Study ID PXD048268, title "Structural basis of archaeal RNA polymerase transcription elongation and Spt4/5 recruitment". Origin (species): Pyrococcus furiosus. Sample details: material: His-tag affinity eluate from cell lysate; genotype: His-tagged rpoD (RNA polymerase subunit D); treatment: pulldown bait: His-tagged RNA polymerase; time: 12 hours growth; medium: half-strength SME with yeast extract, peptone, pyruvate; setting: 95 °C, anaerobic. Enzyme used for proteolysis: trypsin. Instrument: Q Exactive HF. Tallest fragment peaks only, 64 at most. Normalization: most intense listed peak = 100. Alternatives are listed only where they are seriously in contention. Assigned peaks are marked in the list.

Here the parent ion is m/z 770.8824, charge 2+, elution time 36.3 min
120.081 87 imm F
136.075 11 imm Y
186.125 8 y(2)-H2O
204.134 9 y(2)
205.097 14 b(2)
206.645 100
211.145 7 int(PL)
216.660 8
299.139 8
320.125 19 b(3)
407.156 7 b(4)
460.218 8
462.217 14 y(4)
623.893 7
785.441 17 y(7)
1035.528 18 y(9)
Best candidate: FGDSVYSPLIEEGK
Conf.: 0.99
Mods: none
Calculated monoisotopic mass: 1539.7457 Da
Precursor error: +3.0 ppm
Matched intensity: 62%
Cleavages seen: 7 of 13
Protein match: 2-keto acid:ferredoxin oxidoreductase subunit gamma (PF0139, Q8U4E9)
Location: 54-67
Taxon: Pyrococcus furiosus
Observed mass: 1539.750 Da
Residues the ladder does not order: F1-G2, Y6-S7, P8-I10, G13-K14